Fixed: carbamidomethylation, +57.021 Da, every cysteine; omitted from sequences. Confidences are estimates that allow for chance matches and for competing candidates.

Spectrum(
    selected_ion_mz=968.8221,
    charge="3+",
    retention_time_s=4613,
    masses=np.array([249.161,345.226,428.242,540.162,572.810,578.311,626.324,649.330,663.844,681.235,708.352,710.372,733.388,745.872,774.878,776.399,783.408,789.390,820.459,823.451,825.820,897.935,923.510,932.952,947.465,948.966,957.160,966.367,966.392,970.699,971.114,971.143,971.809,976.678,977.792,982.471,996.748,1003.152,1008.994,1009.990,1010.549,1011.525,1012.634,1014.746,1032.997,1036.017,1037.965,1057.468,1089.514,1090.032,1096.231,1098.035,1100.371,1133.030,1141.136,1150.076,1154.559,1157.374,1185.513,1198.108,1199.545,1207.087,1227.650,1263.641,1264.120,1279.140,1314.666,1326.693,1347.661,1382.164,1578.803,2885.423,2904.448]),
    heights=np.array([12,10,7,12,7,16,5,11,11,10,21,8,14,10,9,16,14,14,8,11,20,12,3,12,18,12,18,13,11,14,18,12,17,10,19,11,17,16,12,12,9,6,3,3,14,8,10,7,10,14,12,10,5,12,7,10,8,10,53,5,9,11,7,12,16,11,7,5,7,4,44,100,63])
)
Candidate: unassigned

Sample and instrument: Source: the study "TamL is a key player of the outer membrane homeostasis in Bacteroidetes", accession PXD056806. The sample comes from Flavobacterium johnsoniae. Outer membrane or OMV proteins digested by FASP with trypsin; nanoLC (C18 Aurora 25 cm, 60 min gradient) on timsTOF Pro with DDA-PASEF. Sample details: medium: CYE medium. Protease used: trypsin. Note that the instrument was timsTOF Pro.